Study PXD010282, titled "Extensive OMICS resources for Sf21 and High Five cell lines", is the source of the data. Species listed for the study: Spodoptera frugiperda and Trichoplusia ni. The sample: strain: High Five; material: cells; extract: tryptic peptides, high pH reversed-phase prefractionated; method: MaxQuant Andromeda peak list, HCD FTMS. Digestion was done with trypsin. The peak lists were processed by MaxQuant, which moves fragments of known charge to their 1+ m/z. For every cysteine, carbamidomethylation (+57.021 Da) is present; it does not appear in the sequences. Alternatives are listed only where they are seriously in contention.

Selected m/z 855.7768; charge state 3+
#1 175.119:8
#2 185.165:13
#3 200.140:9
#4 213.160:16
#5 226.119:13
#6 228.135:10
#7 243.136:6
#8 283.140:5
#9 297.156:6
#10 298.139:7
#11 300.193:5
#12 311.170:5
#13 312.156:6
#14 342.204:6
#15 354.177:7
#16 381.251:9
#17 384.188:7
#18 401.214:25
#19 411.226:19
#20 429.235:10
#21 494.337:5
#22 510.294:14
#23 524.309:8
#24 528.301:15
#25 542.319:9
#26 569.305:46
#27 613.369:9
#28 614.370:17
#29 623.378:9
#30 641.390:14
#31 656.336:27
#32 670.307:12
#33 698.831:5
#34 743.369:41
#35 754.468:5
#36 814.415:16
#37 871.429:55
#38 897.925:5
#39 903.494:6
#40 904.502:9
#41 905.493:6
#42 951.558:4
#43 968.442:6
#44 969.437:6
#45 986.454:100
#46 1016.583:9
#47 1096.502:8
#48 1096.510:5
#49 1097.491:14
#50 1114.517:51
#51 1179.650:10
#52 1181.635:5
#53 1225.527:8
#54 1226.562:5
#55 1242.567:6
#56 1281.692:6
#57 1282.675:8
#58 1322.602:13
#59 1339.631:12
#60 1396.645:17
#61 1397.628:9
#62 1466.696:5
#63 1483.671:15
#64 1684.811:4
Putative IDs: {"VLESVLIQSLSGPQQN[Deamidated]GASSPAPER": "99%"}
Mods: deamidation on N16 | Molecular formula: C109H181N31O40 | Monoisotopic mass: 2564.3082 Da | Mass error: +0.1 ppm | Bond coverage: 19 of 24 | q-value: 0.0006 | Protein: General vesicular transport factor p115 (LOC113503674, A0A7E5WLG2) | Location: 623-647 | Observed mass: 2564.309 Da | Order taken from the database: V1-L2, Q8-L10, P21-A22, P23-E24
Peak annotations:
#1 175.119:8 <y1>
#2 185.165:13 <a2>
#3 200.140:9 <?>
#4 213.160:16 <b2>
#5 226.119:13 <internal-PQ>
#6 228.135:10 <?>
#7 243.136:6 <internal-LE>
#8 283.140:5 <internal-GPQ>
#9 297.156:6 <?>
#10 298.139:7 <internal-APE>
#11 300.193:5 <internal-SVL>
#12 311.170:5 <?>
#13 312.156:6 <?>
#14 342.204:6 <b3>
#15 354.177:7 <internal-PQQ>
#16 381.251:9 <?>
#17 384.188:7 <y3-NH3>
#18 401.214:25 <y3>
#19 411.226:19 <b4-H2O>
#20 429.235:10 <b4>
#21 494.337:5 <?>
#22 510.294:14 <b5-H2O>
#23 524.309:8 <?>
#24 528.301:15 <b5>
#25 542.319:9 <?>
#26 569.305:46 <y5>
#27 613.369:9 <?>
#28 614.370:17 <?>
#29 623.378:9 <b6-H2O>
#30 641.390:14 <b6>
#31 656.336:27 <y6>
#32 670.307:12 <y13++>
#33 698.831:5 <y14++>
#34 743.369:41 <y7>
#35 754.468:5 <b7>
#36 814.415:16 <y8>
#37 871.429:55 <y9>
#38 897.925:5 <y18-NH3++>
#39 903.494:6 <?>
#40 904.502:9 <?>
#41 905.493:6 <?>
#42 951.558:4 <b9-H2O>
#43 968.442:6 <y10-H2O>
#44 969.437:6 <y10-NH3>
#45 986.454:100 <y10>
#46 1016.583:9 <?>
#47 1096.502:8 <y11-H2O>
#48 1096.510:5 <?>
#49 1097.491:14 <y11-NH3>
#50 1114.517:51 <y11>
#51 1179.650:10 <?>
#52 1181.635:5 <?>
#53 1225.527:8 <y12-NH3>
#54 1226.562:5 <?>
#55 1242.567:6 <y12>
#56 1281.692:6 <?>
#57 1282.675:8 <?>
#58 1322.602:13 <y13-NH3>
#59 1339.631:12 <y13>
#60 1396.645:17 <y14>
#61 1397.628:9 <?>
#62 1466.696:5 <?>
#63 1483.671:15 <y15>
#64 1684.811:4 <?>